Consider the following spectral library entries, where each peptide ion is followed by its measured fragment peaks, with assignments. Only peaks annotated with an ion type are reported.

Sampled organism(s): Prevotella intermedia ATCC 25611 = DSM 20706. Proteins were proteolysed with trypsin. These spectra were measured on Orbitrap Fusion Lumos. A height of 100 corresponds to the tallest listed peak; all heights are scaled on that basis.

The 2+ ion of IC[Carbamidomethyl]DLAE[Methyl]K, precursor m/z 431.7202
[84.080,6] "K-NH3 immonium"
[86.096,100] "L/I immonium"
[129.102,16] "y1-H2O"
[130.086,7] "y1-NH3"
[133.042,6] "C(cam) immonium"
[147.112,11] "y1"
[215.102,2] "int AE[Methyl]"
[229.118,6] "int DL"
[246.126,3] "a2"
[272.160,10] "y2-H2O"
[274.122,4] "b2"
[276.065,11] "int C[Carbamidomethyl]D"
[290.171,14] "y2"
[300.155,10] "int DLA"
[328.185,2] "int LAE[Methyl]"
[361.154,2] "a3"
[361.208,14] "y3"
[375.179,2] "y6^2"
[389.149,20] "b3"
[443.212,2] "int DLAE[Methyl]"
[460.186,12] "int C[Carbamidomethyl]DLA"
[474.292,13] "y4"
[589.319,18] "y5"
[732.326,3] "y6-NH3"
[749.349,48] "y6"
How sure: 90%

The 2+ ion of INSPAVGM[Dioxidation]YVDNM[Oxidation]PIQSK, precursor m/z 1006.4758
[147.112,10] "y1"
[211.106,9] "b2-NH3"
[228.133,18] "b2"
[234.144,16] "y2"
[238.118,14] "int SPA-H2O"
[256.128,46] "int SPA"
[268.164,24] "int PAV"
[315.165,22] "b3"
[320.127,14] "int VGM[Dioxidation]"
[339.202,15] "int PIQ"
[344.192,19] "y3-H2O"
[345.177,18] "y3-NH3"
[355.197,10] "int SPAV"
[362.202,15] "y3"
[370.171,12] "int NSPA"
[412.218,9] "b4"
[426.234,8] "int PIQS"
[466.229,11] "b5-NH3"
[565.298,10] "b6-NH3"
[572.338,100] "y5"
[582.322,8] "b6"
[651.276,11] "int PAVGM[Dioxidation]Y"
[655.375,15] "y6-CH4SO"
[719.372,11] "y6"
[769.416,18] "y7-CH4SO"
[817.395,18] "y15-CH4SO^2"
[817.895,21] "y15-CH4SO^2+i"
[833.416,20] "y7"
[849.393,27] "y15^2"
[884.443,33] "y8-CH4SO"
[948.438,35] "y8"
[983.510,16] "y9-CH4SO"
[1047.511,14] "y9"
[1146.571,19] "y10-CH4SO"
[1210.569,21] "y10"
[1366.621,62] "y12-CH4SO"
[1373.597,13] "y11"
[1430.619,77] "y12"
[1465.697,13] "y13-CH4SO"
[1536.729,10] "y14-CH4SO"
How sure: 90%

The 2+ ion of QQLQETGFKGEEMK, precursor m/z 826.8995
[101.071,17] "a1"
[129.102,42] "y1-H2O"
[130.086,16] "y1-NH3"
[147.112,17] "y1"
[239.113,30] "b2-H2O"
[240.098,48] "b2-NH3"
[242.150,21] "int QL"
[257.124,39] "b2"
[278.153,34] "y2"
[352.198,14] "b3-H2O"
[353.181,39] "b3-NH3"
[370.208,29] "b3"
[389.187,13] "y3-H2O"
[481.242,17] "b4-NH3"
[593.260,51] "y5"
[721.353,35] "y6"
[817.896,80] "precursor-H2O^2"
[818.391,100] "precursor-NH3^2"
[868.424,19] "y7"
[925.446,46] "y8"
[1026.491,60] "y9"
[1155.534,45] "y10"
[1265.571,12] "y11-H2O"
[1266.570,26] "y11-NH3"
[1283.595,25] "y11"
[1357.627,12] "b12-H2O"
[1396.674,44] "y12"
How sure: 99%